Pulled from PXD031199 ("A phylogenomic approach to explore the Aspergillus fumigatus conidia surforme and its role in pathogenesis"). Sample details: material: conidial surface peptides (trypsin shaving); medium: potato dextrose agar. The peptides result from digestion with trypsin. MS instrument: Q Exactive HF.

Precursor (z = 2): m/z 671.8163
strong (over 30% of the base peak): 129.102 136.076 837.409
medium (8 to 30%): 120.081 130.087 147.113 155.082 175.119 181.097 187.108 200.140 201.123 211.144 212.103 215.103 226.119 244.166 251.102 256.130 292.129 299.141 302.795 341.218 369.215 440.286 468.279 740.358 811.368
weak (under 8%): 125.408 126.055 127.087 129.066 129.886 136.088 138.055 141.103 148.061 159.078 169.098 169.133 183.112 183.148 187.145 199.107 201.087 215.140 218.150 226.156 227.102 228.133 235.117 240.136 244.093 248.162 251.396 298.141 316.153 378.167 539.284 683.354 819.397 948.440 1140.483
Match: VDYQPGGSSGFTK, probability 99%
Theoretical neutral mass: 1341.6201 Da; Error: -1.5 ppm; Intensity explained: 47%; Bonds covered: 7 of 12; Order taken from the database: V1-D2, G6-S8, S9-F11
Annotated peaks: 120.08 is imm. F | 129.10 is y1-H2O | 130.09 is y1-NH3 | 136.08 is imm. Y | 147.11 is y1 | 187.11 is a2 | 212.10 is internal PGG | 215.10 is b2 | 248.16 is y2 | 292.13 is internal SGF | 378.17 is b3 | 539.28 is y5 | 740.36 is y8 | 819.40 is y9-H2O | 837.41 is y9 | 948.44 is y10-NH3